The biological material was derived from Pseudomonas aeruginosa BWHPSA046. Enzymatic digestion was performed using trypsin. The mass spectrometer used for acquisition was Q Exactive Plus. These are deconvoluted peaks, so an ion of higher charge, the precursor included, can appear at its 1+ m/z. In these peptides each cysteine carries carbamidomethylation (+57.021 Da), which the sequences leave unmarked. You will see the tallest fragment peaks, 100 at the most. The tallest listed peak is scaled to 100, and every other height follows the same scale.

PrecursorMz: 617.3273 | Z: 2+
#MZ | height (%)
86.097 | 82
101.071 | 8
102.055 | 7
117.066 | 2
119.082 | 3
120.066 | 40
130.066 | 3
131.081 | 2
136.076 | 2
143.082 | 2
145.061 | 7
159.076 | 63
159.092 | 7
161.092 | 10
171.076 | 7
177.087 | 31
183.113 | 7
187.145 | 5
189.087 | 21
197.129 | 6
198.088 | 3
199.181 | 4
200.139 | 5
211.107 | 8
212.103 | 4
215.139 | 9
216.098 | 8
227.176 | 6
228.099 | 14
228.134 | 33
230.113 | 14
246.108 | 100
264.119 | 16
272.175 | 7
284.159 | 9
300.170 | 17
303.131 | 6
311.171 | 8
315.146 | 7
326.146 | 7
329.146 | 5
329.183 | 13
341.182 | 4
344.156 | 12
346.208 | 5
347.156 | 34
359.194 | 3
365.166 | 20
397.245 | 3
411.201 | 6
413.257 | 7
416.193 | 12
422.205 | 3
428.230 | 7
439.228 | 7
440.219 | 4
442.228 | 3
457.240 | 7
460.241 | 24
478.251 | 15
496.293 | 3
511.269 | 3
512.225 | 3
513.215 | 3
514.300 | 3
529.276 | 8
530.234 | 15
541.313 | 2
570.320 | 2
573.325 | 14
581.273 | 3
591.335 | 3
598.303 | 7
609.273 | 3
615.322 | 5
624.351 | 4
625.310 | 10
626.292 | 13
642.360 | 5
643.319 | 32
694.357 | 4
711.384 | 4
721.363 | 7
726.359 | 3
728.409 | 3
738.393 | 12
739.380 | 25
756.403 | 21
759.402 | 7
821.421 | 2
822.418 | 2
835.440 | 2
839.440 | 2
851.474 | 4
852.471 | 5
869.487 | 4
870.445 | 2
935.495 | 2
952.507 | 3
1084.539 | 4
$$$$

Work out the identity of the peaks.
[(120.066, "y1"), (177.087, "y2"), (264.119, "y3"), (365.166, "y4"), (478.251, "y5"), (591.335, "y6"), (228.134, "b2"), (329.183, "b3"), (457.240, "b4"), (643.319, "b5"), (756.403, "b6"), (869.487, "b7"), (102.055, "y1-H2O"), (159.076, "y2-H2O"), (246.108, "y3-H2O"), (347.156, "y4-H2O"), (460.241, "y5-H2O"), (573.325, "y6-H2O"), (759.402, "y7-H2O"), (211.107, "b2-NH3"), (311.171, "b3-H2O"), (439.228, "b4-H2O"), (625.310, "b5-H2O"), (626.292, "b5-NH3"), (738.393, "b6-H2O"), (739.380, "b6-NH3"), (851.474, "b7-H2O"), (200.139, "a2"), (615.322, "a5"), (728.409, "a6"), (117.066, "internal SG-CO"), (145.061, "internal SG"), (161.092, "internal TS-CO"), (171.076, "internal TS-H2O"), (187.145, "internal LT-CO"), (189.087, "internal TS"), (197.129, "internal LT-H2O"), (198.088, "internal NT-H2O"), (199.181, "internal LL-CO"), (212.103, "internal TQ-H2O"), (215.139, "internal LT"), (216.098, "internal NT"), (227.176, "internal LL"), (230.113, "internal TQ"), (272.175, "internal WL-CO"), (300.170, "internal WL"), (315.146, "internal QW"), (326.146, "internal NTQ-H2O"), (344.156, "internal NTQ"), (359.194, "internal LTSG"), (413.257, "internal WLL"), (416.193, "internal TQW"), (428.230, "internal QWL"), (514.300, "internal WLLT"), (529.276, "internal TQWL"), (530.234, "internal NTQW"), (541.313, "internal QWLL"), (86.097, "L/I immonium"), (101.071, "Q immonium"), (159.092, "W immonium")]

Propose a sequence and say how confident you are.
1) INTQWLLTSGT - firm, 99%